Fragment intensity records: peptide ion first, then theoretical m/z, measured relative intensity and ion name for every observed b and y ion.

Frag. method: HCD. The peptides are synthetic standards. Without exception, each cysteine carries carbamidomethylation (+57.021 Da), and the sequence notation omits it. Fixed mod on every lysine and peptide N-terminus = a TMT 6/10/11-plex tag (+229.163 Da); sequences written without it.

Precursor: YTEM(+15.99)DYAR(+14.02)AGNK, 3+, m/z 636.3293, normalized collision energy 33
376.2757 4 y1
393.2336 8 b1
430.2692 3 y6^2+
490.3187 3 y2
494.2812 3 b2
511.8009 100 y7^2+
547.3401 14 y3
569.3143 4 y8^2+
618.3773 20 y4
623.3238 8 b3
642.8320 5 y9^2+
645.3053 3 b8^2+
707.3533 4 y10^2+
757.8772 7 y11^2+
885.3862 17 b5
1119.4866 2 b7

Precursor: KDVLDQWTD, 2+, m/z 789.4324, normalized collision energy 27
235.0925 7 y2
421.1718 5 y3
457.8074 10 b4^2+
515.3209 100 b5^2+
549.2303 3 y4
579.3502 65 b6^2+
587.4281 3 b1
672.3898 47 b7^2+
702.4550 8 b2
722.9136 31 b8^2+
801.5234 4 b3
876.4098 1 y7
914.6075 4 b4
1029.6345 10 b5
1157.6930 8 b6

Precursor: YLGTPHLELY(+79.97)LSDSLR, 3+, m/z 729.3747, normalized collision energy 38
175.1190 31 y1
288.2030 6 y2
375.2350 41 y3
393.2336 9 b1
449.7528 73 b6^2+
490.2620 6 y4
506.2949 22 b7^2+
563.3391 22 b3
570.8162 35 b8^2+
577.2940 13 y5
627.3582 9 b9^2+
664.3867 100 b4
690.3781 16 y6
713.3423 6 y11^2+
748.8730 11 b10^2+
761.8687 5 y12^2+
805.4151 4 b11^2+
897.4453 2 y15^2+
898.4984 10 b6
933.4077 22 y7
1046.4918 23 y8
1175.5344 8 y9
1288.6184 22 y10

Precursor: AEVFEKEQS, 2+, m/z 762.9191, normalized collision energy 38
301.2073 46 b1
430.2499 100 b2
529.3184 55 b3
581.8472 28 b6^2+
646.3685 63 b7^2+
676.3867 31 b4
710.3978 56 b8^2+
720.4089 44 y4
805.4293 51 b5
849.4515 24 y5
996.5200 38 y6
1095.5884 24 y7
1224.6310 18 y8

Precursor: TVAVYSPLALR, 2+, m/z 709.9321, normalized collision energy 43
175.1190 100 y1
288.2030 13 y2
331.2179 82 b1
359.2401 10 y3
430.2863 52 b2
472.3242 3 y4
501.3234 98 b3
569.3770 20 y5
600.3918 81 b4
656.4090 13 y6
763.4551 32 b5
819.4723 18 y7
850.4872 35 b6
918.5407 14 y8
947.5400 1 b7
989.5778 23 y9
1060.6240 4 b8
1088.6462 16 y10
1131.6611 2 b9

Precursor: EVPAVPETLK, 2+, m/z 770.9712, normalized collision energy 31
359.2128 55 b1
376.2757 18 y1
458.2812 100 b2
489.3598 3 y2
542.3342 2 y8^2+
590.4075 11 y3
626.3711 18 b4
719.4501 2 y4
725.4395 61 b5
816.5028 98 y5
915.5712 9 y6
986.6083 2 y7
1083.6611 93 y8
1165.6666 3 b9
1182.7295 11 y9

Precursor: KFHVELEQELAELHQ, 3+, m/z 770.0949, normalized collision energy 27
284.1353 57 y2
397.2194 29 y3
436.2813 14 b3^2+
485.8156 29 b4^2+
550.3369 29 b5^2+
606.8789 14 b6^2+
671.4002 14 b7^2+
735.4294 14 b8^2+
799.9507 57 b9^2+
856.4928 29 b10^2+
892.0114 29 b11^2+
956.5327 100 b12^2+
1013.0747 43 b13^2+